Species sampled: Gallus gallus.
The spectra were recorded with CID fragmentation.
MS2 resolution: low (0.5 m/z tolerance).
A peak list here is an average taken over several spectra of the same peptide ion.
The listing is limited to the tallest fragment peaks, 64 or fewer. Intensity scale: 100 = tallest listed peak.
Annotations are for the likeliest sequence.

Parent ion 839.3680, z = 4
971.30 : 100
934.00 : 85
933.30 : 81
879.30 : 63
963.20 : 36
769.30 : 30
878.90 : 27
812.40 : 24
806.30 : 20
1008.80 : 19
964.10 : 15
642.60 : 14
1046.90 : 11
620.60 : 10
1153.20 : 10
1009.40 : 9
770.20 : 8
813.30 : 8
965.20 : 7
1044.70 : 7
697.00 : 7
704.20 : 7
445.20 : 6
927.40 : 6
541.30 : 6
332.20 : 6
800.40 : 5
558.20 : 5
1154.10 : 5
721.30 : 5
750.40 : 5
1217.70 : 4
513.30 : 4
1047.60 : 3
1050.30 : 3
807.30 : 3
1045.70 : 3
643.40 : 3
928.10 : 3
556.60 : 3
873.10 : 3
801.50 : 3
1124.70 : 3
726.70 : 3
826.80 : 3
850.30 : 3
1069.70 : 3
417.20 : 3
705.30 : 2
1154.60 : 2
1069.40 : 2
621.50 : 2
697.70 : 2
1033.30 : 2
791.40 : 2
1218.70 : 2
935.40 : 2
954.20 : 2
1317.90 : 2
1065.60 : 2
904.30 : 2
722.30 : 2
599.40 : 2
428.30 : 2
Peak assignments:
620.60 y9^2
963.20 y15^2
642.60 y15^3
1044.70 y16^2 +Y
1124.70 y17^2 +C[+57.0215]
1153.20 y18^2 +G
769.30 y18^3
1217.70 y19^2 +E
812.40 y19^3
878.90 y21^3 +SL
933.30 y22^3 +Y
1008.80 y24^3 +IL
1046.90 y25^3 +N
332.20 b3 +C[+57.0215]GN
445.20 b4 +I
558.20 b5 +L
721.30 b6 +Y
541.30 b5-NH3
791.40 b7-NH3
722.30 b6+i
Peptide call: C[+57.0215]GNILYSLEGC[+57.0215]YPEC[+57.0215]SPDKPYFDEERR (99%)
Modifications: carbamidomethylation on C1, carbamidomethylation on C11 and carbamidomethylation on C15
Calculated mass: 3353.4427 Da
Explained intensity: 42%
Cleavages seen: 11 of 26
Protein's organism: Gallus gallus
Order taken from the database: C1-G2, S7-L8, P13-D18, K19-R27